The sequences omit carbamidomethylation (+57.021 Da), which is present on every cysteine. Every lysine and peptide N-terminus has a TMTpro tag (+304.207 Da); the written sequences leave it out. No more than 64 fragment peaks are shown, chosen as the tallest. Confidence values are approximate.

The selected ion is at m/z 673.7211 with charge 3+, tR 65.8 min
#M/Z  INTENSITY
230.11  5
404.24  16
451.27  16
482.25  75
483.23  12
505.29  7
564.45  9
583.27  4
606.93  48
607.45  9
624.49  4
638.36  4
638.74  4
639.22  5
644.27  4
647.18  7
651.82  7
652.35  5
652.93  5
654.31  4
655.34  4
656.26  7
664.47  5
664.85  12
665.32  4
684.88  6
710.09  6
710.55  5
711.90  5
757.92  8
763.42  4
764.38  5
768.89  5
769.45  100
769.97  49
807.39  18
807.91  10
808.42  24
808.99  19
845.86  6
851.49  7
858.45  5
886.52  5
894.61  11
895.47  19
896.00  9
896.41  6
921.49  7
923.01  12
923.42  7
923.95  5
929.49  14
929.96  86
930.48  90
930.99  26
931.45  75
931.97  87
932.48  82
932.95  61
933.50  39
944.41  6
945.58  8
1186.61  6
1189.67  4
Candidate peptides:
- VTFAGKPLDYSGR | very high
Mods: only the fixed ones
Molecular formula: C80[13C]14H149N19[15N]4O25
Monoisotopic mass: 2018.1446 Da
Precursor error: -1.6 ppm
Matched intensity: 28%
Cleavages seen: 9 of 12
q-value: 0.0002
Precursor neutral mass: 2018.141 Da
Fragment ions:
482.25: y4
807.39: y7
757.92: y11(2+)
808.42: y12(2+)
505.29: b2
652.35: b3
606.93: b6(2+)
655.34: b7(2+)
711.90: b8(2+)
769.45: b9(2+)
894.61: b11(2+)
923.01: b12(2+)
624.49: a3
404.24: b1 or y7(2+)
483.23: y4+i

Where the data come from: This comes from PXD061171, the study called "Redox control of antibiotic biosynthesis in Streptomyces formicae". Source organism: Streptomyces formicae. Sample conditions: material: whole-cell biomass; medium: SFM agar; time: 5 days growth. Cleavage enzyme: trypsin. The mass spectrometer used was Orbitrap Eclipse, with CID as the fragmentation method. Low-resolution MS/MS; allow 0.5 m/z on fragment masses.